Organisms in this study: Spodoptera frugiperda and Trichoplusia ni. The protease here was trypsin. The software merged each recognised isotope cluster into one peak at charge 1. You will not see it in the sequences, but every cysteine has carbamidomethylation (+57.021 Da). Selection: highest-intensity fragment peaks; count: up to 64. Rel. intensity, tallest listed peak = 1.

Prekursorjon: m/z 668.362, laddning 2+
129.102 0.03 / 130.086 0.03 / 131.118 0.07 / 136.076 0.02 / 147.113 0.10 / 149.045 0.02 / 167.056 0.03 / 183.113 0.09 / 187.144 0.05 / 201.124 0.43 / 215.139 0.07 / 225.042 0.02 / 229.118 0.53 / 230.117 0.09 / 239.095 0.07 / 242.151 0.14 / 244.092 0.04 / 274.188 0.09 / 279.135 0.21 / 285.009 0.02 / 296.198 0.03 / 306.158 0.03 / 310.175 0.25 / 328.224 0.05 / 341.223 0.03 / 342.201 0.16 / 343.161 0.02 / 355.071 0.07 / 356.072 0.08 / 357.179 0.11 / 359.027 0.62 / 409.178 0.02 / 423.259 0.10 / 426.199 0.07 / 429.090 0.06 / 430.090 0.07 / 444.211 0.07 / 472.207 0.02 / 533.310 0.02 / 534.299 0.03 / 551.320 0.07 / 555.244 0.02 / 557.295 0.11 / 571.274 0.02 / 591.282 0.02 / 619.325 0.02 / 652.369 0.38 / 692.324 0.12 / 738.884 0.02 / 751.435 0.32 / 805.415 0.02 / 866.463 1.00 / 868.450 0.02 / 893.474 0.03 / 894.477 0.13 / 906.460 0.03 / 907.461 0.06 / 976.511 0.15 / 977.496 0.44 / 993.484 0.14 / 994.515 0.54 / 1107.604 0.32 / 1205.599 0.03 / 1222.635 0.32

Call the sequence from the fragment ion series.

A precursor at m/z 668.362 with charge 2+ means a neutral mass of 1334.709 Da.

Series: y; read from: C-terminus; start: water plus a proton (19.018):
y1 147.113: +128.095 = K
y2 310.175: +163.062 = Y
y3 423.259: +113.084 = L/I
y4 551.320: +128.061 = Q
y5 652.369: +101.049 = T
y6 751.435: +99.066 = V
y7 866.463: +115.028 = D
y8 994.515: +128.052 = Q
y9 1107.604: +113.089 = L/I
y10 1222.635: +115.031 = D
Remainder from the last y ion to MH+: 113.08 = L/I

b ladder, starting at 1.007 for a proton, read from the N-terminus:
b2 229.118: +228.111 = a gap that may be D + L/I, or E + V, or M + P (this step gives no order)
b3 342.201: +113.083 = L/I

The matched peptide is LDLQDVTQLYK, calculated mass 1334.708 Da. Caveat: nothing in these steps tells L from I.

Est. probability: 99%
Peak identities: y1+ at 147.11 | y2+ at 310.18 | y3+ at 423.26 | y4+ at 551.32 | y5+ at 652.37 | y6+ at 751.44 | y7+ at 866.46 | y8+ at 994.52 | y9+ at 1107.60 | y10+ at 1222.64 | b2+ at 229.12 | b3+ at 342.20 | y1-H2O+ at 129.10 | y1-NH3+ at 130.09 | y4-H2O+ at 533.31 | y4-NH3+ at 534.30 | y8-H2O+ at 976.51 | y8-NH3+ at 977.50 | y10-NH3+ at 1205.60 | a2+ at 201.12 | internal LQ at 242.15 | internal QD at 244.09 | internal QDV at 343.16 | internal DLQ at 357.18 | internal QDVT at 444.21 | internal DLQD at 472.21 | immonium Y at 136.08